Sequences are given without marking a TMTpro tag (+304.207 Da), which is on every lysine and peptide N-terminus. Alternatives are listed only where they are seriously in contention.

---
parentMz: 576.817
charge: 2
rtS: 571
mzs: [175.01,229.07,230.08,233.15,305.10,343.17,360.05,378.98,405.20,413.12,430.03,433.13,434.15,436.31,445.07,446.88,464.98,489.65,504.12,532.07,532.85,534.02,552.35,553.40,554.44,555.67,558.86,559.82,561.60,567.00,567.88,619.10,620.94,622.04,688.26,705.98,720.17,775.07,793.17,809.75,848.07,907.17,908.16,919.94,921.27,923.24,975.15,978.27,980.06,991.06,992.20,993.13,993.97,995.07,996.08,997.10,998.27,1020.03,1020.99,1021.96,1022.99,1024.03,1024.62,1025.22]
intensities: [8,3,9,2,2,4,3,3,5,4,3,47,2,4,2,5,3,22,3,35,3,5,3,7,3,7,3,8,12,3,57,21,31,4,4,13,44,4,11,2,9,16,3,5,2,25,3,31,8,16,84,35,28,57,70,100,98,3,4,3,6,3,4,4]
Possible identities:
  QVSSSNAR 0.99
Chemical formula: C40[13C]7H82N14[15N]2O17; Calculated monoisotopic mass: 1151.6219 Da; Share of listed intensity explained: 31%; Neutral mass: 1151.619 Da
Fragment assignments:
y1 175.01
y3 360.05
y4-NH3 430.03
b1 433.13
b1 13C 434.15
a2 504.12
b2 532.07
y5 534.02
precursor-H2O^2+ 567.88
b3 619.10
y6 620.94
y6 13C 622.04
y7 720.17
b5 793.17
b6 907.17
b6 13C 908.16
b7 978.27

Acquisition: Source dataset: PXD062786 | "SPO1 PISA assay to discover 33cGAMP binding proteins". The sample material stems from Bacillus phage SPO1. Experimental condition: material: phage-infected cell lysate; extract: soluble protein after heat treatment (PISA); multiplexed conditions: buffer control, 3′3′-cGAMP 200 µM, 3′3′-cGG 200 µM; heat gradient 48–58 °C. The protease here was trypsin. Setup: Orbitrap Eclipse, CID. Fragment m/z values are accurate only to about 0.5.